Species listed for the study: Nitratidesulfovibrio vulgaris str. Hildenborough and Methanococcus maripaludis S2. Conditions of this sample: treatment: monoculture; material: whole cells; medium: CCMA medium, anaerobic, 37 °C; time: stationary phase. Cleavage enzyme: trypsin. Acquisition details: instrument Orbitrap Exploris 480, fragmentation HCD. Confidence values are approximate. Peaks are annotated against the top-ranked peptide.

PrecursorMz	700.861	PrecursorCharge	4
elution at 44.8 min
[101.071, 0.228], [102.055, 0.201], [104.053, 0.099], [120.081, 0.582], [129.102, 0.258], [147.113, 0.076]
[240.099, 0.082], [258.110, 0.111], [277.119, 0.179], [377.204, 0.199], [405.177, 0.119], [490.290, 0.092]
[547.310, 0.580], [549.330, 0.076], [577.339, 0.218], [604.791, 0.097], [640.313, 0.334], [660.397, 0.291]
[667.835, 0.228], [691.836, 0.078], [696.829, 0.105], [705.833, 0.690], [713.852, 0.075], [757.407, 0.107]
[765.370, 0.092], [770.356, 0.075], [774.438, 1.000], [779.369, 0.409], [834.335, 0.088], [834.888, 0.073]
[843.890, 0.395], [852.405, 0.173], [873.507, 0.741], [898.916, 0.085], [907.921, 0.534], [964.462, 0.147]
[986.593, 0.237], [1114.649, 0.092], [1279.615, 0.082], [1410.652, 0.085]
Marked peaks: y1+ +K (147.113), y3+ +TE (377.204), y4+ +L (490.290), y5+ +G (547.310), y6+ +L (660.397), y7+ +N (774.438), y8+ +V (873.507), y9+ +L (986.593), y10+ +Q (1114.649), b5+ (577.339), b11++ (604.791), b12+ +A (1279.615), b12++ (640.313), b13+ +M (1410.652), b13++ (705.833), b14++ +F (779.369), b15++ +E (843.890), b16++ +Q (907.921), b17++ +L (964.462), y1-H2O+ (129.102), y7-NH3+ (757.407), b13-H2O++ (696.829), b14-H2O++ (770.356), b15-H2O++ (834.888), b16-H2O++ (898.916), int EQ-H2O (240.099), int EQ (258.110), int FE (277.119), int FEQ (405.177), immonium Q (101.071), immonium E (102.055), immonium M (104.053), immonium F (120.081)
Candidates, best first:
  KFSTISKDDADAMFEQLVNLGLTEK | 99%
Elemental formula: C123H198N30O42S
Monoisotopic mass: 2799.4001 Da
Intensity explained: 91%
Protein match: DNA-directed RNA polymerase subunit Rpo4 (rpoF, Q6M126)
Position in protein: 43-67